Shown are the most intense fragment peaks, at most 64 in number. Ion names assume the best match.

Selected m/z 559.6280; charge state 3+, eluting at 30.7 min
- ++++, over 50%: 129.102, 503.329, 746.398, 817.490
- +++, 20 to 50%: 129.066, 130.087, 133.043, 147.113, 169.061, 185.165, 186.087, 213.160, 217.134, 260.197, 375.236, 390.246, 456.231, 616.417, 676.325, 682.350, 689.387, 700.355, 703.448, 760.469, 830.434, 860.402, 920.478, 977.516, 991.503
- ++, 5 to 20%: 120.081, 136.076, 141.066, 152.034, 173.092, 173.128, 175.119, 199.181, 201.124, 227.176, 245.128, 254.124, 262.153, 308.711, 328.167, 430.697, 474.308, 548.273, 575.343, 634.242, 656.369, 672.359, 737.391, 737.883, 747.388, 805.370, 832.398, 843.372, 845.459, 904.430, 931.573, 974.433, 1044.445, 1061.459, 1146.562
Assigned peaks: 147.113 y1 | 390.246 y3 | 503.329 y4 | 616.417 y5 | 308.711 y5^2+ | 703.448 y6 | 760.469 y7 | 817.490 y8 | 977.516 y9 | 746.398 y13^2+ | 186.087 b2 | 456.231 b4 | 700.355 b6 | 430.697 b7^2+ | 974.433 b9 | 1061.459 b10 | 129.102 y1-H2O | 130.087 y1-NH3 | 737.391 y13-H2O^2+ | 737.883 y13-NH3^2+ | 169.061 b2-NH3 | 682.350 b6-H2O | 1044.445 b10-NH3 | 672.359 a6 | 173.128 int. SL-CO | 199.181 int. LI-CO | 201.124 int. SL | 217.134 int. PF-CO | 227.176 int. LI | 245.128 int. PF | 120.081 Imm-F | 133.043 Imm-C(cam)
Best match: GQNRPFC(cam)GGSLISRK (prob. 99%)
PTMs: carbamidomethylation on C7 | Elemental formula: C70H117N25O21S | Precursor error: +2.7 ppm | Backbone bonds with an ion: 10 of 14 | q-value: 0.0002 | From protein: Uncharacterized protein (DPMN_121836, A0A9D4GNJ1) | Residues: 202-216 | Residues whose order the peaks leave open: G1-Q2, N3-R4, P5-F6, S13-R14

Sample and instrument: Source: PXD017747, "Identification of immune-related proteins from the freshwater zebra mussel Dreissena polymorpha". The material is from Dreissena polymorpha. Enzyme: trypsin. Instrument = Q Exactive HF.